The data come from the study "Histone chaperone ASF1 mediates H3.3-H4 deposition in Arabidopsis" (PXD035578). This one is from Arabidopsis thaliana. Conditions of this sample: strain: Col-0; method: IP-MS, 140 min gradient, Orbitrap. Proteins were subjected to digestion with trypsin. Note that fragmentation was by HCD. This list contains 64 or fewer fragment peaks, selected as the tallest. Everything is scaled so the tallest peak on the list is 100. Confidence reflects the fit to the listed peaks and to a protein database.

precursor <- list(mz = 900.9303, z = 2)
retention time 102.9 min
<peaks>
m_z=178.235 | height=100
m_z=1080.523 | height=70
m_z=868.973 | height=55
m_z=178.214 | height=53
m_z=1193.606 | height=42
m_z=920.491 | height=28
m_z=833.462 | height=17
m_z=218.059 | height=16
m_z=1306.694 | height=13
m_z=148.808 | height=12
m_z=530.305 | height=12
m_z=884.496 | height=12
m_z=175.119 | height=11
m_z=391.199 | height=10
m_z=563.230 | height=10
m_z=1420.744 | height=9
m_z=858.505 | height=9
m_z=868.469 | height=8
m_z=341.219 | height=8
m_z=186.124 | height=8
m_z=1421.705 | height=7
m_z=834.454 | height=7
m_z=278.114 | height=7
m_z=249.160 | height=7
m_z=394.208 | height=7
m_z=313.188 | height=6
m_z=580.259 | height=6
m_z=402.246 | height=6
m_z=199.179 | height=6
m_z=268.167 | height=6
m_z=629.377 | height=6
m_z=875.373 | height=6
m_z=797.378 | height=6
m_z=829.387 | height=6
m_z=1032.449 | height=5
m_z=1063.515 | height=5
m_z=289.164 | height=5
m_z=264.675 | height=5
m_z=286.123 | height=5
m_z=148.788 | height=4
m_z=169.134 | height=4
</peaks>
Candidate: GC[Carbamidomethyl]YNLLC[Carbamidomethyl]SGFVQINR [99%]
Modifications: carbamidomethylation on C2 and carbamidomethylation on C7
Formula: C77H121N23O23S2
Monoisotopic mass: 1799.8447 Da
Precursor mass error: +0.7 ppm
Matched intensity: 40%
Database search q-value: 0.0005
Observed mass: 1799.846 Da
Order not fixed by the main ion series: G1-C2, G9-F10
Fragment assignments: y1+ (175.119) | y2+ (289.164) | y3+ (402.246) | y4+ (530.305) | y5+ (629.377) | y7+ (833.462) | y8+ (920.491) | y9+ (1080.523) | y10+ (1193.606) | y11+ (1306.694) | y12+ (1420.744) | b2+ (218.059) | internal-NLL (341.219) | internal-YNL (391.199)